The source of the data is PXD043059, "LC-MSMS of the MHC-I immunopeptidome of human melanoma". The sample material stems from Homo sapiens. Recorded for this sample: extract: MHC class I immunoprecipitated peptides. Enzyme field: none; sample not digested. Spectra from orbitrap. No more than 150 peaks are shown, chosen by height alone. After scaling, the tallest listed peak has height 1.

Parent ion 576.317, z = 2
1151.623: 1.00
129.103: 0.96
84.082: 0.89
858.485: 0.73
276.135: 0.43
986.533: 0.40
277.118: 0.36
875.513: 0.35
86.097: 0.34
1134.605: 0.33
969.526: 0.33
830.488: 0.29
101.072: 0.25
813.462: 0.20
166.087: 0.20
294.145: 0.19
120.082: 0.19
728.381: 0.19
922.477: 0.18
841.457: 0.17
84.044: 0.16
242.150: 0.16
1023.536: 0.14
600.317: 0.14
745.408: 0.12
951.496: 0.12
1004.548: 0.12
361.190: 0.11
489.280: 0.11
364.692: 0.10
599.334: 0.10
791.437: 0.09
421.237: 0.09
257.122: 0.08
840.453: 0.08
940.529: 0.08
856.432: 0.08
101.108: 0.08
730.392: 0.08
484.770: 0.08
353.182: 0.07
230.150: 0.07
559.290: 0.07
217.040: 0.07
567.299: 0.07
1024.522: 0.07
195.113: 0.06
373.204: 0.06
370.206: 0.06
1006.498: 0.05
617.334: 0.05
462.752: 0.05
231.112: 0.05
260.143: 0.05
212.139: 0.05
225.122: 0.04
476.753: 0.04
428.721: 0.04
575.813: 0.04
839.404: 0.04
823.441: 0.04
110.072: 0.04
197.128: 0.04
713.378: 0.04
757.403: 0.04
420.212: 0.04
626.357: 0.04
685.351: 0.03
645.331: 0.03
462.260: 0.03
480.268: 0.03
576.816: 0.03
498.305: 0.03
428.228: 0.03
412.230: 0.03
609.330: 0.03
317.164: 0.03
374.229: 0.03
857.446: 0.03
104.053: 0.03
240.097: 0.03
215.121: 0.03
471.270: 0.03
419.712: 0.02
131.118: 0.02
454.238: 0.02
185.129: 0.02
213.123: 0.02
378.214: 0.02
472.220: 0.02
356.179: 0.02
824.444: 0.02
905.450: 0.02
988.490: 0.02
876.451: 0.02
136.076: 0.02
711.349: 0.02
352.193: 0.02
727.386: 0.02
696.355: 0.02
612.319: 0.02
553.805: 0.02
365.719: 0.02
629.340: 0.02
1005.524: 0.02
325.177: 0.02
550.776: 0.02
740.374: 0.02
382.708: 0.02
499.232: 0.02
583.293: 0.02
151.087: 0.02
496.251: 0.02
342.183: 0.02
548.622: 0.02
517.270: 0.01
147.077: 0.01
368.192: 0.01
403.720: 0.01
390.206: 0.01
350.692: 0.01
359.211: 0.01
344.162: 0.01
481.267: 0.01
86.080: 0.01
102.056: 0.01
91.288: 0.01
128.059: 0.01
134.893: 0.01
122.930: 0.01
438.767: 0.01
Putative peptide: KTMKQQLQF
Estimated confidence: high
Molecular formula: C51H86N14O14S | Calculated mass: 1150.6169 Da | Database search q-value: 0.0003 | Protein match: WD repeat-containing protein 91 (WDR91, A4D1P6) | Residues: 548-556 | Order taken from the database: none
Assigned peaks: 1151.62 prec, 84.08 imm. K-NH3, 858.49 b7, 276.14 y2-H2O, 986.53 b8, 277.12 y2-NH3, 86.10 imm. L/I, 969.53 b8-NH3, 830.49 a7, 101.07 imm. Q, 166.09 y1, 294.15 y2, 120.08 imm. F, 728.38 b6-NH3, 922.48 y7, 841.46 b7-NH3, 84.04 imm. Q-NH3, 1023.54 y8, 600.32 b5-NH3, 745.41 b6, 361.19 b3, 489.28 b4, 364.69 b6-NH3++, 599.33 b5-H2O, 791.44 y6, 421.24 b7-NH3++, 101.11 a1, 484.77 b8-H2O++, 230.15 b2, 567.30 prec-H2O++, 373.20 b6++, 370.21 int QQL, 1006.50 y8-NH3, 617.33 b5, 212.14 b2-H2O, 498.31 int KQQL, 104.05 imm. M, 471.27 b4-H2O, 213.12 b2-NH3, 905.45 y7-NH3, 727.39 b6-H2O, 1005.52 y8-H2O, 390.21 y3-NH3, 344.16 b3-NH3